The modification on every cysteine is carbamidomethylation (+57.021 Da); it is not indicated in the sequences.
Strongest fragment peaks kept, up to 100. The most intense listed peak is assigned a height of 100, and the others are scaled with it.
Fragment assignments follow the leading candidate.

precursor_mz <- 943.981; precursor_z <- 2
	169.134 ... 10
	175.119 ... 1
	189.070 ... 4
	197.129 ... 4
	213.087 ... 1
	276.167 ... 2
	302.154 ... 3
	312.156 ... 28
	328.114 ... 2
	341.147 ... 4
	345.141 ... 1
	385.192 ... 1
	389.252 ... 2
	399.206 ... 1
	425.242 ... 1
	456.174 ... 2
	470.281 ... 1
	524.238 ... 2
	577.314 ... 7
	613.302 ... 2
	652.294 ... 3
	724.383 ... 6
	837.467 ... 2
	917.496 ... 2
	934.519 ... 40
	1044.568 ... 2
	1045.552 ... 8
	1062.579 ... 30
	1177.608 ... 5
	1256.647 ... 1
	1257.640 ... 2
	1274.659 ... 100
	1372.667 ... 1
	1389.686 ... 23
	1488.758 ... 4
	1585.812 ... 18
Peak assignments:
175.119 y1
276.167 y2
389.252 y3
577.314 y5
724.383 y6
837.467 y7
934.519 y8
1062.579 y9
1177.608 y10
1274.659 y11
1389.686 y12
1488.758 y13
1585.812 y14
189.070 b2
302.154 b3
399.206 b4
613.302 b6
917.496 y8-NH3
1044.568 y9-H2O
1045.552 y9-NH3
1256.647 y11-H2O
1257.640 y11-NH3
1372.667 y12-NH3
169.134 internal PV-CO
197.129 internal PV
213.087 internal DP
312.156 internal PVD
328.114 internal DPD
341.147 internal PDQ
425.242 internal LPVD
456.174 internal DPDQ
524.238 internal PVDPD
652.294 internal PVDPDQ
Likeliest peptide: MGLPVDPDQPLFGMITR, 99%
Elemental formula: C84H135N21O24S2 | Calculated monoisotopic mass: 1885.9430 Da | Matched intensity: 99% | Cleavages seen: 14 of 16 | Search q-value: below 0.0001 | Protein match: Glycogen synthase (glgA, A0A0B7GT63) | Order not shown by the fragments: M1-G2, G13-M14

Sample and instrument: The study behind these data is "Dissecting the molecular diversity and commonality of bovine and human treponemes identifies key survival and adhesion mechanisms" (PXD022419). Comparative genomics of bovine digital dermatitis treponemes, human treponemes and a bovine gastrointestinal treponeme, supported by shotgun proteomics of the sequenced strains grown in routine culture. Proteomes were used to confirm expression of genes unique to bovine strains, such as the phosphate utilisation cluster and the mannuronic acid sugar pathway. Conditions of this sample: organism: Treponema phagedenis; material: cell pellet. Peptides were generated by digestion with trypsin. Source instrument: Q Exactive.